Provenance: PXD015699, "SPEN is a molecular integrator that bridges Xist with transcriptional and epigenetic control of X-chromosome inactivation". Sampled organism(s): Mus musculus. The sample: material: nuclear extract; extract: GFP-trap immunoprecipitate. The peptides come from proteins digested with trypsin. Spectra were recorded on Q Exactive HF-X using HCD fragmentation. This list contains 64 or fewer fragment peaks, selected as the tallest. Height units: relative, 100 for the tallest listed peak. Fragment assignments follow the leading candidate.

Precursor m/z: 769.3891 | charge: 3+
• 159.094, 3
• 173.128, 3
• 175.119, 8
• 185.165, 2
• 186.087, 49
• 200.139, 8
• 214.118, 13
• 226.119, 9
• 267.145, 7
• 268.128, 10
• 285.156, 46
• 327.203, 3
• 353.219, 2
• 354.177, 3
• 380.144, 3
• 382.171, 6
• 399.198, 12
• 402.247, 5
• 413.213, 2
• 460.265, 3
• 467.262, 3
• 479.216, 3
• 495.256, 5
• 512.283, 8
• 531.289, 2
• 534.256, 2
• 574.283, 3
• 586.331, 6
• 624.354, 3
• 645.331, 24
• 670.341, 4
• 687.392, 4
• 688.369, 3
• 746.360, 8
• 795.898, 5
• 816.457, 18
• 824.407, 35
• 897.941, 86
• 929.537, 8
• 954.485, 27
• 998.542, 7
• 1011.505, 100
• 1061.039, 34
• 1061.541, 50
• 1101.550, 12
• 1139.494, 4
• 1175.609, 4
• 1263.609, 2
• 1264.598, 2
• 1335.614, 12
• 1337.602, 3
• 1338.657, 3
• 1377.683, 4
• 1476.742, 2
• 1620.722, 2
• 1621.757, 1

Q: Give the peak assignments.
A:
y1	175.119
b2	186.087
int. VN	214.118
b3-H2O	267.145
b3-NH3	268.128
b3	285.156
int. VNI	327.203
int. DYT	380.144
b4-NH3	382.171
b4	399.198
y3	402.247
int. FGVR	460.265
b5-NH3	495.256
b5	512.283
y4	531.289
y5	645.331
y12^2+	746.360
y13^2+	795.898
y14^2+	824.407
y15^2+	897.941
y16^2+	954.485
y17^2+	1011.505
y18^2+	1061.039
y18^2+ isotope	1061.541
y9	1139.494
y11	1335.614

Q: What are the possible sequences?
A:
#1 NAVNIFGVRPVDYTDNENIR 99%
Probable second peptide in the scan: VTYDMIGGLNSQLK/2 at m/z 769.90, with b4 479.216, y8 816.457, y9 929.537, y11 1175.609